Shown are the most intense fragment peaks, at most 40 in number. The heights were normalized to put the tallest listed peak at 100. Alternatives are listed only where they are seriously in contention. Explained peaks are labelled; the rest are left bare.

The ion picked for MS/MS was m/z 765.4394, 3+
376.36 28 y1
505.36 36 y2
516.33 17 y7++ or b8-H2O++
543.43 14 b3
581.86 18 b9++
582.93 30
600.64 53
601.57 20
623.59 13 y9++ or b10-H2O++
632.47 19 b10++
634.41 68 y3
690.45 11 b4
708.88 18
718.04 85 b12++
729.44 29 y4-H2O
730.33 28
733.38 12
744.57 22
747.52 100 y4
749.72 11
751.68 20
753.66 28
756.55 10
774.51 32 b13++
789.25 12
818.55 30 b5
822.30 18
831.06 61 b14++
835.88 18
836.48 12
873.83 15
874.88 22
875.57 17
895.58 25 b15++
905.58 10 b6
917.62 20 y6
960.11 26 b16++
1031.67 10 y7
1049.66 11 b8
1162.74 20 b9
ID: [TMT6plex]-SILFQSSGLTNGIIEEK[TMT6plex]
Probability correct: 99%
Molecular formula: C97[13C]8H174N22[15N]2O32
Precursor mass error: +1.2 ppm
Cleavages seen: 13 of 16
Species: Homo sapiens
Residues whose order the peaks leave open: S1-L3, S7-G8

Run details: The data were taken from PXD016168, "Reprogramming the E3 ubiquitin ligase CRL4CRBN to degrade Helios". This one is from Homo sapiens. Proteins were cut into peptides with trypsin. MS instrument: Orbitrap Fusion Lumos | fragmentation: CID. MS2 resolution: low (0.5 m/z tolerance).